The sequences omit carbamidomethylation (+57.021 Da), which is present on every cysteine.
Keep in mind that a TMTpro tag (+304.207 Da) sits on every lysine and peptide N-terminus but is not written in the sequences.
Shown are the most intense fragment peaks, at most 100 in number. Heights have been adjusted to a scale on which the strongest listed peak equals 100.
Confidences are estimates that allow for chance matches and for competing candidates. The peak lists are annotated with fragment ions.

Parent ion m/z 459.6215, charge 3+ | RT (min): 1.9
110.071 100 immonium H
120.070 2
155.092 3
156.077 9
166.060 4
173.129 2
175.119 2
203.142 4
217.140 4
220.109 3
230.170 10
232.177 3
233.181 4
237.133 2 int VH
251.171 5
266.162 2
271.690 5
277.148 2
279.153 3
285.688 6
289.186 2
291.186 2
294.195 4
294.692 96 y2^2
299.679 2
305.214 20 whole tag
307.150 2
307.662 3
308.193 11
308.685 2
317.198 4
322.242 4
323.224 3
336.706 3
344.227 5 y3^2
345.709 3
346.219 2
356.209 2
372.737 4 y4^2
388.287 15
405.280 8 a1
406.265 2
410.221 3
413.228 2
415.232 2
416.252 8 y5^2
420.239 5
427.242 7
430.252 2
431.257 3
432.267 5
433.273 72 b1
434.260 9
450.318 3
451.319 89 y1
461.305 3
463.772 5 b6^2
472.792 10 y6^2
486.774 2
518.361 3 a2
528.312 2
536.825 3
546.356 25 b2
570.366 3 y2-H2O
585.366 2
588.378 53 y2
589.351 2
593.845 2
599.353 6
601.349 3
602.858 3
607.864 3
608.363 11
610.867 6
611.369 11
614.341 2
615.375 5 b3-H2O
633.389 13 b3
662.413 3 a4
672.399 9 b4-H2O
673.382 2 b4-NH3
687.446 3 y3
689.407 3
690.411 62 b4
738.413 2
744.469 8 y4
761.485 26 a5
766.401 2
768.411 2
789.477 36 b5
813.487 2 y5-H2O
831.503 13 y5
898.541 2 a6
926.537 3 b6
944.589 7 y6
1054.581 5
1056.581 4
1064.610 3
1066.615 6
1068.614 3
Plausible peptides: {"QISGVHK": "firm"}
Modified residues: only the fixed ones | Bond coverage: 6 of 6 | Protein: Integrin beta-4 (ITGB4, P16144) | Position in protein: 857-863

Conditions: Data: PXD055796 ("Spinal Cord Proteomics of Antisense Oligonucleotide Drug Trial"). Source species: Homo sapiens. The sample: run type: fraction series; material: spinal cord tissue; extract: high-pH reversed-phase peptide fraction; fraction: 06. Digested with trypsin. How were the spectra acquired? On Orbitrap Astral, using HCD.